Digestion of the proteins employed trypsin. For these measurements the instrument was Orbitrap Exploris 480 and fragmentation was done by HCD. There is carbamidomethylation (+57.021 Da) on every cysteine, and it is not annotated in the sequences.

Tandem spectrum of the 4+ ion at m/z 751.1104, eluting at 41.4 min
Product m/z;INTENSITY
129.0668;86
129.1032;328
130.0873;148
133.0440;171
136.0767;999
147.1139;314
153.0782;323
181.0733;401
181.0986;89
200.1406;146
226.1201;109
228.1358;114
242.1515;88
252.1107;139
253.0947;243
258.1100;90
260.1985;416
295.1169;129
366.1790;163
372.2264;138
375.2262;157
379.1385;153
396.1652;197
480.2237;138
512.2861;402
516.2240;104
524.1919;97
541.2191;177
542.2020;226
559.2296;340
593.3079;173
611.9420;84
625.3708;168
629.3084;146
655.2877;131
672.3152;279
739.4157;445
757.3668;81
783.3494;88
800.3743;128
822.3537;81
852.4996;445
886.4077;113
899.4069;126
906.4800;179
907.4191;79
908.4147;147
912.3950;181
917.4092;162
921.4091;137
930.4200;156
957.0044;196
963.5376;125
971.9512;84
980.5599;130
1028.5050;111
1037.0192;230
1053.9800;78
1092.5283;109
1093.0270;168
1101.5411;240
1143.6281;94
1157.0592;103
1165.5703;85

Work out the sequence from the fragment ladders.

The precursor has m/z 751.1104 and charge 4+, which gives a neutral mass of 3000.412 Da.

y ladder from the C-terminus, baseline water + proton = 19.018:
y1 147.1139: +128.0961 = K
y2 260.1985: +113.0846 = L/I
y3 375.2262: +115.0277 = D
y4 512.2861: +137.0599 = H
y5 625.3708: +113.0847 = L/I
y6 739.4157: +114.0449 = N
y7 852.4996: +113.0839 = L/I
y8 980.5599: +128.0603 = Q
y9 1143.6281: +163.0682 = Y
End of the y ladder to MH+: 1857.79 = a stretch that the mass alone does not identify

b series read N-terminus first; origin at a proton (1.007):
b1 181.0733: +180.0660 = H with the terminal +43.01
b2 295.1169: +114.0436 = N
b3 396.1652: +101.0483 = T
b4 559.2296: +163.0644 = Y
b5 672.3152: +113.0856 = L/I
b6 800.3743: +128.0591 = Q

Between the cleavages of b 800.3743 and y 1143.6281, by the precursor mass: 1058.42 = a stretch that the mass alone does not identify

What the steps support is (+43.01)-HNTYLQ<gap 1058.42>YQLNLHDLK; they leave the rest open. Any L could be I.

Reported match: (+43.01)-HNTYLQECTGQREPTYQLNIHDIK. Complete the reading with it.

- EC(+57.02)TGQREPT: calculated 1058.445, observed 1058.42
The whole peptide comes to 3000.415 Da, against 3000.412 measured.

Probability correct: 90%
Marked peaks: y1-H2O+ = 129.1032, y1-NH3+ = 130.0873, immonium C(cam) = 133.0440, immonium Y = 136.0767, y1+ = 147.1139, a1+ = 153.0782, b1+ = 181.0733, int(LN-CO) = 200.1406, int(LN) = 228.1358, int(LQ) = 242.1515, int(HD) = 253.0947, int(QE) = 258.1100, y2+ = 260.1985, b2+ = 295.1169, int(IHD) = 366.1790, y3+ = 375.2262, b3-NH3+ = 379.1385, b3+ = 396.1652, int(NIHD) = 480.2237, y4+ = 512.2861, b4-H2O+ = 541.2191, b4-NH3+ = 542.2020, b4+ = 559.2296, y5+ = 625.3708, b5-NH3+ = 655.2877, b5+ = 672.3152, y6+ = 739.4157, b6-NH3+ = 783.3494, b6+ = 800.3743, b13-NH3++ = 822.3537, y7+ = 852.4996, y15++ = 906.4800, b7-NH3+ = 912.3950, b15-NH3++ = 921.4091, y16++ = 957.0044, y8-NH3+ = 963.5376, y8+ = 980.5599, y17-NH3++ = 1028.5050, y17++ = 1037.0192, y18-H2O++ = 1092.5283, y18-NH3++ = 1093.0270, y18++ = 1101.5411, y9+ = 1143.6281, y19-NH3++ = 1157.0592, y19++ = 1165.5703